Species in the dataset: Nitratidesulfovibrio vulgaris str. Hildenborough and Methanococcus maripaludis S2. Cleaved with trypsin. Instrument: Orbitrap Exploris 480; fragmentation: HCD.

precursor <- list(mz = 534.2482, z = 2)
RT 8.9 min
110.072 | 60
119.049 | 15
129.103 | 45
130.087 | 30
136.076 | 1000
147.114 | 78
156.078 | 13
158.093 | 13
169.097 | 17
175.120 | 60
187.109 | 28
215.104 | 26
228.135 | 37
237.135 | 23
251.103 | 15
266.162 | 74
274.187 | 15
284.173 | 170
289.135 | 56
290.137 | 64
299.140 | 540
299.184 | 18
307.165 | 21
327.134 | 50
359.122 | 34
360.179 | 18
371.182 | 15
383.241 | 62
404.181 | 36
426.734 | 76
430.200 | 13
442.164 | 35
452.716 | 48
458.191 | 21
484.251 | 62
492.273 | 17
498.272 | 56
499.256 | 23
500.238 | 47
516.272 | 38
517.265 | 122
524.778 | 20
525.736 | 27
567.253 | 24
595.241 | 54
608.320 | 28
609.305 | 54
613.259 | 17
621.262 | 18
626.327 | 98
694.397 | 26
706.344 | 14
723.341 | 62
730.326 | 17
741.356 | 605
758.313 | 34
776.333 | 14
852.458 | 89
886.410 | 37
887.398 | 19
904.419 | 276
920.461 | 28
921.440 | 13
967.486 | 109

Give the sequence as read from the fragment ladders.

Precursor m/z 534.2482 at 2+ works out to 1066.482 Da neutral mass.

In the y series, reading runs from the C-terminus and begins at water plus a proton (19.018):
y1 147.114: +128.096 = K
y2 284.173: +137.059 = H
y3 383.241: +99.068 = V
y4 498.272: +115.031 = D
y5 626.327: +128.055 = Q
y6 741.356: +115.029 = D
y7 904.419: +163.063 = Y
End of the y ladder to MH+: 163.07 = Y

Stepping through the b ions from the N-terminus, beginning from a proton (1.007):
b2 327.134: +326.127 = perhaps Y + Y
b3 442.164: +115.030 = D

The matching sequence is YYDQDVHK, which has a calculated mass of 1066.472 Da.

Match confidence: very high
Fragment annotation:
* 147.11 = y1
* 284.17 = y2
* 383.24 = y3
* 498.27 = y4
* 626.33 = y5
* 741.36 = y6
* 371.18 = y6(2+)
* 904.42 = y7
* 452.72 = y7(2+)
* 327.13 = b2
* 442.16 = b3
* 129.10 = y1-H2O
* 130.09 = y1-NH3
* 266.16 = y2-H2O
* 608.32 = y5-H2O
* 609.31 = y5-NH3
* 723.34 = y6-H2O
* 886.41 = y7-H2O
* 887.40 = y7-NH3
* 299.14 = a2
* 525.74 = parent-NH3(2+)
* 187.11 = internal DV-CO
* 215.10 = internal DV
* 237.14 = internal VH
* 359.12 = internal DQD
* 458.19 = internal DQDV
* 110.07 = immonium H
* 136.08 = immonium Y